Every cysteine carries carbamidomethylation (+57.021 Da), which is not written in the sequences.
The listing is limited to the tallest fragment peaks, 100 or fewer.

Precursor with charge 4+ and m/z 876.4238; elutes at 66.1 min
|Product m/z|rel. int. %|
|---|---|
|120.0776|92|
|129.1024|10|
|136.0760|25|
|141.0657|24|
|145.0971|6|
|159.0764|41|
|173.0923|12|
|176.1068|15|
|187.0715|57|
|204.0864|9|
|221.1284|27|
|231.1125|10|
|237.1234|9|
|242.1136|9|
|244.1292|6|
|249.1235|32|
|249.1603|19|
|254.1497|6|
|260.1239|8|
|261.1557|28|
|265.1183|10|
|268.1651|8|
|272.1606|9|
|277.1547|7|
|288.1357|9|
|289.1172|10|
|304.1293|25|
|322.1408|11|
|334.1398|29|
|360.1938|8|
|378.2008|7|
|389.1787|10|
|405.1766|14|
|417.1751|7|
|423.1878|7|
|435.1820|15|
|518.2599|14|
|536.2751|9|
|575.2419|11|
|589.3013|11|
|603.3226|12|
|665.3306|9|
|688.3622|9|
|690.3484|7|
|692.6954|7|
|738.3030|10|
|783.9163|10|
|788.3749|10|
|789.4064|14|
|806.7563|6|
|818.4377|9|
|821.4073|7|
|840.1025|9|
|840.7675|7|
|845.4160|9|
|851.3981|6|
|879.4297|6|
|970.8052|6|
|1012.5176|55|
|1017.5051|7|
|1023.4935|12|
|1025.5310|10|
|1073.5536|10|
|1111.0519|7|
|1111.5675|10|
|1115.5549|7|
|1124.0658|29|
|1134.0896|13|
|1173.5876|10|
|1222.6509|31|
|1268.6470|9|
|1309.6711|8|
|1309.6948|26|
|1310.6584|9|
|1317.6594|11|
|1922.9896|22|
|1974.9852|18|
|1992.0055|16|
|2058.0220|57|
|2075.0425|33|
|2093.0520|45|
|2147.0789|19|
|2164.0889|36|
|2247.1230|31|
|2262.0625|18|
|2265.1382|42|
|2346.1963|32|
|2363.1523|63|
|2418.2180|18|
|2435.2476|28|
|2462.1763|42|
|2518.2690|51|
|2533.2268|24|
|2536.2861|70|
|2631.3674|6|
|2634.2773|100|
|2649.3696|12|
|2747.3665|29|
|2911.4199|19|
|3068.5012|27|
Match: GEFTGTYITAVTATS[Phospho]NEIKESPLHGTQNTINK, 65%; GEFTGTYITAVTAT[Phospho]SNEIKESPLHGTQNTINK, 15%; GEFTGTYITAVT[Phospho]ATSNEIKESPLHGTQNTINK, 10%
Same sequence; the site is what is uncertain.
Protein's organism: Gallus gallus
Measured neutral mass: 3501.666 Da
Fragment annotation (top candidate): y1-H2O at 129.1024 | immonium Y at 136.0760 | internal TA-CO at 145.0971 | a2 at 159.0764 | internal TA at 173.0923 | b2 at 187.0715 | internal FT-CO at 221.1284 | internal FT-H2O at 231.1125 | internal TY-CO at 237.1234 | internal TGT-H2O at 242.1136 | y2-NH3 at 244.1292 | internal FT at 249.1235 | internal YI-CO at 249.1603 | internal TAV-H2O at 254.1497 | internal TGT at 260.1239 | y2 at 261.1557 | internal TY at 265.1183 | internal TAV at 272.1606 | internal YI at 277.1547 | internal GTY-H2O at 304.1293 | internal GTY at 322.1408 | b3 at 334.1398 | internal TYI-H2O at 360.1938 | internal TYI at 378.2008 | b4-H2O at 417.1751 | internal TGTY at 423.1878 | b4 at 435.1820 | b6-H2O at 575.2419 | y11-NH3++ at 603.3226 | b7-H2O at 738.3030 | y14++ at 783.9163 | y21+++ at 788.3749 | y7 at 818.4377 | y22+++ at 821.4073 | b8-H2O at 851.3981 | y26+++ at 970.8052 | y9 at 1012.5176 | y28+++ at 1023.4935 | y11 at 1222.6509 | y24-H3PO4++ at 1268.6470 | y12 at 1309.6948 | y24++ at 1317.6594 | y17 at 1922.9896 | y18-H3PO4 at 1992.0055 | y19-H3PO4 at 2093.0520 | y20-H3PO4 at 2164.0889 | y20 at 2262.0625 | y21-H3PO4 at 2265.1382 | y21 at 2363.1523 | y23-H3PO4 at 2435.2476 | y22 at 2462.1763 | y23 at 2533.2268 | y24-H3PO4 at 2536.2861 | y24 at 2634.2773 | y25-H3PO4 at 2649.3696 | y25 at 2747.3665 | y28 at 3068.5012

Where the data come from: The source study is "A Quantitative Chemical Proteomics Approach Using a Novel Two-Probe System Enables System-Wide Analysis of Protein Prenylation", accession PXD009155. Species in the dataset: Homo sapiens and Mus musculus. Proteins were digested with trypsin. Data were collected on Q Exactive.